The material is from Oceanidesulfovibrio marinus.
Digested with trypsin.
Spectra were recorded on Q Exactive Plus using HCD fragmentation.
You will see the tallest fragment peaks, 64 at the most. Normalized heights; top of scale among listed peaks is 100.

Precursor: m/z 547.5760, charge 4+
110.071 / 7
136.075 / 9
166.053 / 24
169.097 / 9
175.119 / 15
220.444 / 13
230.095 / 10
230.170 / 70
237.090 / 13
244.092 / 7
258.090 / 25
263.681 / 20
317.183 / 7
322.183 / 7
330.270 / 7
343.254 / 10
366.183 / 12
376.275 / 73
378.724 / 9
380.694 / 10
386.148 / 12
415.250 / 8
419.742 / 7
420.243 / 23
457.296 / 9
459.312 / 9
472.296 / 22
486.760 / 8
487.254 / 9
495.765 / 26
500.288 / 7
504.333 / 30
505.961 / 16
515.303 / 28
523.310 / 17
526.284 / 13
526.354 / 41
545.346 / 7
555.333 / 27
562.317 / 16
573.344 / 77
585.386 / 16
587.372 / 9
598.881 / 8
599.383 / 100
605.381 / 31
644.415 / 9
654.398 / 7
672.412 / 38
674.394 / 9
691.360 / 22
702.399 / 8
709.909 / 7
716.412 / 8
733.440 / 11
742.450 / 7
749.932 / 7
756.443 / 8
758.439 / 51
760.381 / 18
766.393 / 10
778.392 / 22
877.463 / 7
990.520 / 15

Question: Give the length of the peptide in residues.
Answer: Number of residues: 13.

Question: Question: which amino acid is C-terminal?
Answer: Lysine [K].

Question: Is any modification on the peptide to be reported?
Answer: Yes (a TMT 6/10/11-plex tag on the N-terminus, a TMT 6/10/11-plex tag on K7, carbamidomethylation on C9 and a TMT 6/10/11-plex tag on K13).

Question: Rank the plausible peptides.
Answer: [+229.1629]-LETVPAK[+229.1629]PC[+57.0215]QTQK[+229.1629]
Assignment confidence: confident

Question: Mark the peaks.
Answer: 169.097 int(PA), 230.095 int(PC[+57.0215]-CO), 230.170 whole tag, 258.090 int(PC[+57.0215]), 343.254 b1, 376.275 y1, 386.148 int(PC[+57.0215]Q), 472.296 b2, 486.760 y6-H2O++, 487.254 y6-NH3++, 495.765 y6++, 504.333 y2, 505.961 y9+++, 526.354 int(PAK[+229.1629]), 545.346 a3, 555.333 b3-H2O, 573.344 b3, 587.372 y3-H2O, 599.383 b7++, 605.381 y3, 644.415 a4, 654.398 b4-H2O, 672.412 b4, 674.394 y7++, 709.909 y8++, 716.412 y4-NH3, 733.440 y4, 749.932 y9-NH3++, 758.439 y9++, 990.520 y6
Further peaks fit a co-eluting peptide: [+229.1629]-AGGFESVDQM[+15.9949]K[+229.1629] (3+), giving 415.250 b3, 523.310 y2, 562.317 b4, 691.360 b5, 766.393 y4, 778.392 b6, 877.463 b7